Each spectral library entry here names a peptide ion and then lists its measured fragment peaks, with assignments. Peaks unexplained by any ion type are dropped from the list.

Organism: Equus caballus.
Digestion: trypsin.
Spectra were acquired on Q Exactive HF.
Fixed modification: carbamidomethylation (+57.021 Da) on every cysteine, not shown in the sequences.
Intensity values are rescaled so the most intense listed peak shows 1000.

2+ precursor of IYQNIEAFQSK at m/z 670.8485
130.09 = 92 [y1-17]
136.08 = 1000 [immonium Y]
147.11 = 123 [y1]
198.09 = 62 [QS-18 internal]
200.14 = 100 [NI-28 internal]
201.09 = 38 [EA internal]
215.14 = 23 [IE-28 internal]
216.10 = 34 [QS internal]
228.13 = 74 [NI internal]
234.15 = 143 [y2]
243.11 = 115 [QN internal]
243.13 = 109 [IE internal]
249.16 = 250 [a2]
276.14 = 87 [FQ internal]
277.16 = 84 [b2]
292.13 = 116 [YQ internal]
344.19 = 34 [y3-18]
345.18 = 86 [y3-17]
356.19 = 22 [QNI internal]
362.20 = 33 [y3]
406.17 = 35 [YQN internal]
428.22 = 24 [NIEA internal]
509.27 = 128 [y4]
519.26 = 22 [b4]
580.31 = 152 [y5]
691.34 = 36 [y6-18]
709.36 = 168 [y6]
822.43 = 45 [y7]
936.48 = 120 [y8]
Confidence: very high

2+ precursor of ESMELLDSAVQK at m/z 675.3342
130.09 = 821 [y1-17]
147.11 = 656 [y1]
189.09 = 273 [a2]
199.07 = 684 [b2-18]
217.08 = 363 [b2]
256.09 = 320 [DSA-18 internal]
257.16 = 464 [y2-18]
258.15 = 1000 [y2-17]
274.10 = 333 [DSA internal]
275.17 = 644 [y2]
330.11 = 909 [b3-18]
348.12 = 305 [b3]
373.17 = 279 [DSAV internal]
374.24 = 532 [y3]
387.19 = 233 [LDSA internal]
459.16 = 295 [b4-18]
532.31 = 637 [y5]
647.34 = 657 [y6]
760.42 = 871 [y7]
873.51 = 665 [y8]
Confidence: very high

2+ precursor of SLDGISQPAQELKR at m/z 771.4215
143.12 = 52 [GI-28 internal]
171.11 = 20 [GI internal]
173.13 = 469 [a2]
175.12 = 210 [y1]
201.12 = 283 [b2]
216.10 = 59 [SQ internal]
226.12 = 71 [QP internal]
240.13 = 45 [GIS-18 internal]
258.15 = 87 [GIS internal]
286.14 = 76 [LDG internal]
297.16 = 17 [QPA internal]
298.14 = 47 [b3-18]
303.21 = 25 [y2]
316.15 = 88 [b3]
355.16 = 137 [b4-18]
373.17 = 233 [b4]
416.30 = 50 [y3]
426.20 = 29 [PAQE internal]
468.25 = 46 [b5-18]
539.28 = 17 [PAQEL internal]
545.34 = 20 [y4]
667.38 = 17 [PAQELK internal]
673.40 = 50 [y5]
744.44 = 52 [y6]
824.46 = 68 [y7-17]
841.49 = 1000 [y7]
952.52 = 80 [y8-17]
969.55 = 115 [y8]
1039.56 = 83 [y9-17]
1056.58 = 651 [y9]
1169.66 = 52 [y10]
1226.69 = 71 [y11]
1341.72 = 107 [y12]
Confidence: very high

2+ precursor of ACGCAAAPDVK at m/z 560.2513
130.09 = 185 [y1-17]
133.04 = 212 [immonium C(cam)]
147.11 = 366 [y1]
204.08 = 268 [a2]
213.09 = 338 [PD internal]
218.06 = 175 [CG internal]
228.17 = 46 [y2-18]
232.08 = 388 [b2]
246.18 = 811 [y2]
284.12 = 86 [APD internal]
289.10 = 223 [b3]
303.11 = 80 [CAA internal]
312.16 = 234 [PDV internal]
355.16 = 22 [AAPD internal]
360.13 = 116 [GCAA internal]
361.21 = 86 [y3]
374.15 = 26 [CAAA internal]
378.09 = 99 [CGC internal]
383.19 = 34 [APDV internal]
440.25 = 41 [y4-18]
458.26 = 1000 [y4]
511.29 = 29 [y5-18]
529.30 = 317 [y5]
591.20 = 21 [b6]
600.34 = 268 [y6]
671.37 = 255 [y7]
831.40 = 98 [y8]
888.43 = 271 [y9]
Confidence: very high